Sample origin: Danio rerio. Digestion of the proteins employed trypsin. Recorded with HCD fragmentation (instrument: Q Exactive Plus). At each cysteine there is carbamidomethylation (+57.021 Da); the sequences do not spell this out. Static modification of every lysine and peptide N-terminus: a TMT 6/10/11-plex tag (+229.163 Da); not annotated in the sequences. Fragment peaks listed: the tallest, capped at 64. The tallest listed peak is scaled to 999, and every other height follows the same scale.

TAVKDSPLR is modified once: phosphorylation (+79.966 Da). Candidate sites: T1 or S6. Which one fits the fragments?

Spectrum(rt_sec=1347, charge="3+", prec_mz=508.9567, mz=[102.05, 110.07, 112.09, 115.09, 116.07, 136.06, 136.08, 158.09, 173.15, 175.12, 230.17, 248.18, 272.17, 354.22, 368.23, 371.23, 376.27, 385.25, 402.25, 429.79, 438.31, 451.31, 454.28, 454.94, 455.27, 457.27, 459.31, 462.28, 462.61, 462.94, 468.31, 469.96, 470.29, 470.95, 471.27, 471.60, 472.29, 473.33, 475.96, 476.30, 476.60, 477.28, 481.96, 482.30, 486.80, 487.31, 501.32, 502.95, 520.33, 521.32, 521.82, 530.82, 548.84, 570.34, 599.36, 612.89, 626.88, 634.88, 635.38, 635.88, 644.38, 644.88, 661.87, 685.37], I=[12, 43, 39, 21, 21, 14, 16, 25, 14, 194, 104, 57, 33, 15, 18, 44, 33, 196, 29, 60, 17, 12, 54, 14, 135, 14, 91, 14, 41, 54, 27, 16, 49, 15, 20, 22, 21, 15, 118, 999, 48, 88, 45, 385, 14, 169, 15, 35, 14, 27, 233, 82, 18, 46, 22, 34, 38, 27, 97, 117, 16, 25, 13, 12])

The modification is assigned to S6: TAVKDS(+79.97)PLR. Take b2 at 402.25, b4 2+ at 429.79 and b5 2+ at 487.31: this evidence fits S6 and not T1.

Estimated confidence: confident, 99%
Interpreted peaks: p-H3PO4 3+ = 476.30 | b6-H3PO4 2+ = 521.82 | y3 = 385.25 | y1 = 175.12 | b5 2+ = 487.31 | intact tag = 230.17 | b4 2+ = 429.79 | y4-H3PO4 = 454.28 | b7-H3PO4 2+ = 570.34 | R-NH3 immonium = 112.09 | b8-H3PO4 2+ = 626.88 | p-H2O 3+ = 502.95 | b2 = 402.25 | y1-NH3 = 158.09 | y8-H3PO4 2+ = 548.84 | y3-NH3 = 368.23 | a3 = 473.33 | b3 = 501.32